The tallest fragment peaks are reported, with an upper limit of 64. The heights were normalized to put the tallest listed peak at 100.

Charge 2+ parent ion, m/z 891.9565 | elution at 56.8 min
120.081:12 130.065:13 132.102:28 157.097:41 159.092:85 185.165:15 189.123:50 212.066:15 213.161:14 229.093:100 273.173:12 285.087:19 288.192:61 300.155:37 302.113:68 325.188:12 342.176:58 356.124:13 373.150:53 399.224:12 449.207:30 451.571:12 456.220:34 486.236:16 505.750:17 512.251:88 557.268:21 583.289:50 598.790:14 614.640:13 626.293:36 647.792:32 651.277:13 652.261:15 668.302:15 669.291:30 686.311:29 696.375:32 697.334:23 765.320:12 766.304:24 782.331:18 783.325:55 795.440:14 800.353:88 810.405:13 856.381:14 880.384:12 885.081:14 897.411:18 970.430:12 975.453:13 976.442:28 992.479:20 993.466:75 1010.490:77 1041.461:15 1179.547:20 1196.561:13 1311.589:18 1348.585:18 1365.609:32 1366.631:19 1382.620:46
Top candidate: NNLNTENPLWDAIVGL - 99%
Molecular formula: C79H123N21O26
Theoretical neutral mass: 1781.8948 Da
Precursor error: +2.0 ppm
Intensity explained: 71%
Backbone bonds with an ion: 13 of 15
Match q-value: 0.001
Source protein: V-type proton ATPase catalytic subunit A (VMA1, P17255)
Protein positions: 561-576
Measured neutral mass: 1781.898 Da
Residues the ladder does not order: A12-I13
Assigned peaks: y1 = 132.102 | y2 = 189.123 | y3 = 288.192 | b2 = 229.093 | b3 = 342.176 | b4 = 456.220 | b5 = 557.268 | b6 = 686.311 | b7 = 800.353 | b8 = 897.411 | b9 = 1010.490 | b10 = 1196.561 | b11 = 1311.589 | b2-NH3 = 212.066 | b6-H2O = 668.302 | b7-NH3 = 783.325 | b8-NH3 = 880.384 | b9-H2O = 992.479 | b9-NH3 = 993.466 | b10-NH3 = 1179.547 | b12-NH3 = 1365.609 | internal VG = 157.097 | internal IV-CO = 185.165 | internal IV = 213.161 | internal DAI = 300.155 | internal WD = 302.113 | internal NPL = 325.188 | internal WDA = 373.150 | internal DAIV = 399.224 | internal LWDA = 486.236 | internal PLWD = 512.251 | internal PLWDA = 583.289 | internal PLWDAI = 696.375 | immonium W = 159.092

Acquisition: The specimen is from Saccharomyces cerevisiae. The sample: material: affinity-purified protein complexes from cell lysate; medium: YPD rich medium; time: grown to OD600 1.0; extract: anti-FLAG or IgG bead affinity purification, on-bead trypsin digest. Digestion: trypsin. Instrument: Q Exactive HF (fragmentation by HCD).